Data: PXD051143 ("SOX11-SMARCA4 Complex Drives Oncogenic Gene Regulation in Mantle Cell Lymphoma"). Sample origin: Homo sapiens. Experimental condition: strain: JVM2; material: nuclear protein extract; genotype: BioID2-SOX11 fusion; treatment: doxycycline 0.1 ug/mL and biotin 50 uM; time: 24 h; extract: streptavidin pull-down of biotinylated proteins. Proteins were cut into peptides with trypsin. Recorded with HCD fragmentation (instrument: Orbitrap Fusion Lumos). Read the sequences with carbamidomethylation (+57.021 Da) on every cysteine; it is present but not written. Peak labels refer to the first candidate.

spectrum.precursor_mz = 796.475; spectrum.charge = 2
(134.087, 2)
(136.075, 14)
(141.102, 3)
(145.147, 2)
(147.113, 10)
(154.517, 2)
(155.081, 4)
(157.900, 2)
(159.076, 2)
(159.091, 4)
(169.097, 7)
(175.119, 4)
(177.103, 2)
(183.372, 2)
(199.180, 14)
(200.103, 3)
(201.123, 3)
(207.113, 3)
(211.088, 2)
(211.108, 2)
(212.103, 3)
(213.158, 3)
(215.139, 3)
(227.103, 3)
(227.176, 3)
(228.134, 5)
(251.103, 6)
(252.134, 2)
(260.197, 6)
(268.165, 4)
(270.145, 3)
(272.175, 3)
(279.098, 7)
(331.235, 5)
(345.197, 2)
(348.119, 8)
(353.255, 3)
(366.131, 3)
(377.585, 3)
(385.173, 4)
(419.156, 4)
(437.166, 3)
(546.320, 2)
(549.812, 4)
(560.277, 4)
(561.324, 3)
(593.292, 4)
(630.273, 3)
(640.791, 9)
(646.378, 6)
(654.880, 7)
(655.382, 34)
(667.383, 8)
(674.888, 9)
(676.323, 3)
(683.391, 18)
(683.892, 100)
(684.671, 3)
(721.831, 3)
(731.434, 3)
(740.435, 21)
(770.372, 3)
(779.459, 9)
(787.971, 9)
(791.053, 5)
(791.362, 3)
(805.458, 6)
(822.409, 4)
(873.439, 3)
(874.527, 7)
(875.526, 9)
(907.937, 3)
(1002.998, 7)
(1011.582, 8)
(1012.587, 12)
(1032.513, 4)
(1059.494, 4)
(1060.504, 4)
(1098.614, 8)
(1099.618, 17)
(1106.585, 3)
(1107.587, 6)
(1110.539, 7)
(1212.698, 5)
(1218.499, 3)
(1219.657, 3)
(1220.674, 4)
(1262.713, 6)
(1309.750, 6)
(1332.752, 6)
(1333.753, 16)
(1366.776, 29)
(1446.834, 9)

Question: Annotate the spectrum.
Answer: 147.11 -> y1 | 199.18 -> a2 | 227.18 -> b2 | 260.20 -> y2 | 268.17 -> IGP internal | 331.24 -> y3 | 549.81 -> y10(2+) | 561.32 -> y5 | 654.88 -> y12(2+) | 683.39 -> y13(2+) | 805.46 -> b8 | 874.53 -> y8 | 1011.58 -> y9 | 1098.61 -> y10 | 1332.75 -> b13

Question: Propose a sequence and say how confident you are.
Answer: LIGPLSHSILTEAIK
Confidence: high, 99%

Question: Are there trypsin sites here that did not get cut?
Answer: Missed cleavages: none.

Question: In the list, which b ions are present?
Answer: b2, b8 and b13.

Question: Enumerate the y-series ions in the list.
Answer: y1, y2, y3, y5, y8, y9, y10, y12 and y13.